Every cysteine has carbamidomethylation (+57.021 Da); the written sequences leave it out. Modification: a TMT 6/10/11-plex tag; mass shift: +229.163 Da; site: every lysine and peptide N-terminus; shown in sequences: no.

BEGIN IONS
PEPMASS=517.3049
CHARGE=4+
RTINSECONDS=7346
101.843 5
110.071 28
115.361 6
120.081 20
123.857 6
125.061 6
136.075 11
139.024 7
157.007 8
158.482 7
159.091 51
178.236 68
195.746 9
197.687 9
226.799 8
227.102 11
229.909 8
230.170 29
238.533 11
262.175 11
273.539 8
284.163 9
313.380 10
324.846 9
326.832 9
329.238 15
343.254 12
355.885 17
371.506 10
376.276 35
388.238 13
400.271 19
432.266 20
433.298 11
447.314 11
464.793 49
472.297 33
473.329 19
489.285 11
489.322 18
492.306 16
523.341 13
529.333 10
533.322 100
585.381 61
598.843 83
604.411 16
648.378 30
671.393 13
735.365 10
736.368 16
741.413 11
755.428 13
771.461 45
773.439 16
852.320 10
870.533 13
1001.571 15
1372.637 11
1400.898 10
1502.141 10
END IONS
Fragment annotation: y1 = 376.28; y2 = 473.33; y5(2+) = 400.27; y6(2+) = 464.79; y7(2+) = 533.32; y7(3+) = 355.89; y8(2+) = 598.84; y9(2+) = 648.38; y10(2+) = 741.41; b1 = 343.25; b2 = 472.30; b3 = 585.38; b4 = 771.46; b5 = 870.53; b6 = 1001.57; immonium H = 110.07; immonium W = 159.09; tag ion = 230.17
Putative peptide: IEIWVMHEIGRPK - secure
Mods: only the fixed ones
Explained intensity: 55%
Cleavages seen: 10 of 12
From protein: ADP-ribosyl cyclase/cyclic ADP-ribose hydrolase (BST1, A0ABI7YJ19)
Stretches of unproven order: I9-R11

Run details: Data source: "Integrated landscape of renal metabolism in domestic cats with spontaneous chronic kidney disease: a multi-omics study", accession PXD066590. The sample under study is from Felis catus. Sample details: material: kidney medulla. Proteolysis was carried out with trypsin. Mass spectrometer used: Orbitrap Fusion Lumos.